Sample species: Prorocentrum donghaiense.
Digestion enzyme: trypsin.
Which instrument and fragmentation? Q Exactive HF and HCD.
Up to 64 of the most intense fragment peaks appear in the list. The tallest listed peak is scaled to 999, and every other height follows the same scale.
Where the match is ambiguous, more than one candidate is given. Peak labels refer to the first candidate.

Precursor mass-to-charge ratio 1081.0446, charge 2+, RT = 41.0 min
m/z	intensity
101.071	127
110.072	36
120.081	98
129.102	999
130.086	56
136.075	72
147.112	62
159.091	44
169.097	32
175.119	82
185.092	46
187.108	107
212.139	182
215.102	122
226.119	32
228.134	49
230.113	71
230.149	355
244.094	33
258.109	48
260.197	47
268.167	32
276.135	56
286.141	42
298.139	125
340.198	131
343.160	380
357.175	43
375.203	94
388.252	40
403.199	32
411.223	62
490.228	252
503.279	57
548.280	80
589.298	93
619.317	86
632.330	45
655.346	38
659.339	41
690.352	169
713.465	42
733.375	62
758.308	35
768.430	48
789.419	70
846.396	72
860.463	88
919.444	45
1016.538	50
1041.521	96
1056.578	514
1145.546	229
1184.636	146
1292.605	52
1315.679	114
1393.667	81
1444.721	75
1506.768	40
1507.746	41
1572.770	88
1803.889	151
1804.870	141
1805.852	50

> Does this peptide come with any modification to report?
Negative.

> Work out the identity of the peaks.
147.112 is y1 +K, 260.197 is y2 +L, 388.252 is y3 +Q, 503.279 is y4 +D, 632.330 is y5 +E, 733.375 is y6 +T, 919.444 is y7 +W, 1145.546 is y9 +PE, 1292.605 is y10 +F, 1393.667 is y11 +T, 1506.768 is y12 +I, 1803.889 is y15 +PAE, 230.113 is b3 +GAT, 655.346 is b7, 768.430 is b8 +I, 1016.538 is b10 +TF, 129.102 is y1-H2O, 130.086 is y1-NH3, 340.198 is b4-H2O, 101.071 is a2, 298.139 is internal PAE, 357.175 is internal DQL, 411.223 is internal PAEI, 659.339 is internal PAEITF, 120.081 is imm. F, 159.091 is imm. W

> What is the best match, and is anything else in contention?
- GATKPAEITFPEWTEDQLK, 99%

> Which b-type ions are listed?
b3, b7, b8 and b10.